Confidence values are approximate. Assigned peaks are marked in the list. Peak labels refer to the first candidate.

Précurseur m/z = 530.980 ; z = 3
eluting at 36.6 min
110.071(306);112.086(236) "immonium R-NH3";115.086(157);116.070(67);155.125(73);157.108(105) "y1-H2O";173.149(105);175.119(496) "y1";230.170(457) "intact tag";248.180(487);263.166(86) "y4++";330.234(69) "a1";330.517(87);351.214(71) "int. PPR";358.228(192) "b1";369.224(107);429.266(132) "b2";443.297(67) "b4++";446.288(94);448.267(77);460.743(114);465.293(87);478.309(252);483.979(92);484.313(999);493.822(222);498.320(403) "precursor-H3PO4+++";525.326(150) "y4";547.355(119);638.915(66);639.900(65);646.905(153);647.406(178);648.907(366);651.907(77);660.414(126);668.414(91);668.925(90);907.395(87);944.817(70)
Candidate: (tmt)-QAVK(tmt)T(ph)PPRR (very strong)
Elemental formula: C61[13C]8H122N19[15N]2O19P | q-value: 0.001 | Protein: Bromodomain-containing protein 8 (BRD8, Q9H0E9) | Taxon: Homo sapiens | Measured neutral mass: 1589.918 Da

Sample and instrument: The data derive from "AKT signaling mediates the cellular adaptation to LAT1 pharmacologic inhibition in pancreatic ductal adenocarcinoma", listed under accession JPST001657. The sample originates from Homo sapiens. Digest: trypsin. The instrument was Q Exactive.